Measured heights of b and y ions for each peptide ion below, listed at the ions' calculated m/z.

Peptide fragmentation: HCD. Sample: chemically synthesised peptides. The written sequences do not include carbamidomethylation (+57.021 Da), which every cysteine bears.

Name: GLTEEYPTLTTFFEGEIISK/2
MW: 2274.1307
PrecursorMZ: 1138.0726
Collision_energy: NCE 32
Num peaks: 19
171.113 14 b2
234.145 22 y2
272.160 20 b3
347.229 16 y3
401.203 11 b4
460.313 14 y4
530.246 21 b5
589.356 10 y5
646.377 25 y6
693.309 15 b6
775.420 11 y7
791.922 9 y14++
922.488 15 y8
1069.556 23 y9
1170.604 22 y10
1271.652 30 y11
1384.736 14 y12
1582.836 100 y14
1745.900 13 y15

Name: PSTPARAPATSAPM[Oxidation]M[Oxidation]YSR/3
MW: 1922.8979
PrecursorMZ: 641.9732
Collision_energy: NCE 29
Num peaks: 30
175.119 3 y1
185.092 22 b2
262.151 2 y2
286.140 16 b3
305.669 2 b6++
341.188 3 b7++
408.673 100 y6++
425.233 4 b9++
444.191 11 y7++
475.756 10 b10++
487.707 2 y8++
519.272 14 b11++
554.791 11 b12++
572.250 7 y4
676.835 2 b14++
681.368 4 b7
719.285 4 y5
771.364 3 y14++
816.338 81 y6
819.890 95 y15++
849.458 7 b9
870.414 39 y16++
875.400 3 b17++
887.375 9 y7
913.930 56 y17++
950.505 6 b10
974.407 8 y8
1037.537 7 b11
1075.455 3 y9
1108.575 25 b12

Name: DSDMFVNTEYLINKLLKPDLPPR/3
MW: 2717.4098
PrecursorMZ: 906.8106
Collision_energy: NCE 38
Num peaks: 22
175.119 16 y1
203.066 9 b2
272.172 7 y2
318.093 91 b3
369.224 29 y3
449.134 15 b4
482.309 100 y4
596.202 9 b5
694.388 45 y6
702.440 4 y12++
758.982 4 y13++
822.483 21 y7
935.567 21 y8
955.559 3 y16++
1012.581 4 y17++
1048.651 19 y9
1062.115 3 y18++
1176.746 10 y10
1290.789 23 y11
1403.873 15 y12
1516.957 6 y13
1680.021 3 y14

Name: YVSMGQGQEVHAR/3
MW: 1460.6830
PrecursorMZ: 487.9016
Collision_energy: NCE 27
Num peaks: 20
175.119 5 y1
192.111 1 y3++
241.645 1 y4++
246.156 11 y2
263.139 26 b2
350.171 7 b3
370.196 1 y6++
383.215 20 y3
398.707 7 y7++
462.736 5 y8++
482.283 10 y4
491.247 45 y9++
556.767 18 y10++
600.283 100 y11++
611.326 15 y5
649.817 11 y12++
739.385 7 y6
796.406 35 y7
924.465 4 y8
981.486 22 y9

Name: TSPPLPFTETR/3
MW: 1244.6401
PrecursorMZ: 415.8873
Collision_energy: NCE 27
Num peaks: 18
175.119 7 y1
189.087 36 b2
253.632 2 y4++
276.167 9 y2
286.140 2 b3
375.693 40 y6++
383.193 33 b4
405.209 25 y3
480.761 2 y8++
496.277 47 b5
506.257 100 y4
529.287 64 y9++
593.329 22 b6
653.325 48 y5
740.398 3 b7
750.378 49 y6
863.462 3 y7
960.515 12 y8

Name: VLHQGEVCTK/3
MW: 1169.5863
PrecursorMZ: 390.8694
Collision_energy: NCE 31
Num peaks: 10
147.113 44 y1
248.160 24 y2
347.165 22 y6++
408.191 69 y3
479.724 100 y8++
507.260 50 y4
536.266 83 y9++
664.341 19 b6
693.324 49 y6
821.382 59 y7

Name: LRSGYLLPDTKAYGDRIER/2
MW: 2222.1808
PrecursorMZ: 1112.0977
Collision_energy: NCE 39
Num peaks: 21
175.119 33 y1
270.192 16 b2
304.162 3 y2
357.224 5 b3
417.246 35 y3
573.347 31 y4
577.309 7 b5
604.823 7 y10++
690.393 15 b6
710.863 6 y12++
803.477 27 b7
903.979 15 b16++
960.521 4 b17++
1015.557 100 b9
1025.042 40 b18++
1116.605 4 b10
1208.638 6 y10
1244.700 6 b11
1315.737 4 b12
1420.718 4 y12
1650.849 18 b15

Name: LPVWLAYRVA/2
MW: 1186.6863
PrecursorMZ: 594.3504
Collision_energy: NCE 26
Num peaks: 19
189.123 2 y2
211.144 38 b2
310.213 27 b3
345.224 4 y3
439.748 4 y7++
489.282 4 y8++
496.292 28 b4
500.292 12 b8++
508.288 18 y4
537.808 80 y9++
549.827 13 b9++
579.325 58 y5
609.376 12 b5
680.413 5 b6
692.409 67 y6
843.476 2 b7
878.488 100 y7
977.557 49 y8
1074.609 18 y9

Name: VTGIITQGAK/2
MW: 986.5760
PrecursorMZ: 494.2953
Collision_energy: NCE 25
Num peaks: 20
147.113 2 y1
201.123 40 b2
218.150 1 y2
258.145 8 b3
275.171 3 y3
309.184 1 y6++
365.727 1 y7++
371.229 8 b4
394.237 1 y8++
403.230 3 y4
444.761 11 y9++
484.313 2 b5
504.278 19 y5
617.362 52 y6
713.419 1 b7
730.446 7 y7
770.441 1 b8
787.467 100 y8
841.478 1 b9
888.515 29 y9

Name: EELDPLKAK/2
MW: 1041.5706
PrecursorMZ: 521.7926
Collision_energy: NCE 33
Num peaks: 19
147.113 8 y1
218.150 12 y2
259.092 27 b2
278.694 17 y5++
336.208 4 y6++
346.245 13 y3
372.177 1 b3
392.750 5 y7++
457.271 3 y8++
459.329 5 y4
487.203 2 b4
556.382 100 y5
584.256 1 b5
671.409 27 y6
697.340 1 b6
784.493 25 y7
825.435 1 b7
896.472 2 b8
913.535 2 y8

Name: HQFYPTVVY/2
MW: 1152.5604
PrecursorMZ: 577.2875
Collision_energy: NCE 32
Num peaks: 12
182.081 65 y1
266.125 45 b2
281.150 47 y2
288.632 3 b4++
337.158 2 b5++
387.682 7 b6++
413.193 32 b3
576.257 100 b4
578.318 2 y5
774.357 51 b6
873.425 80 b7
972.494 11 b8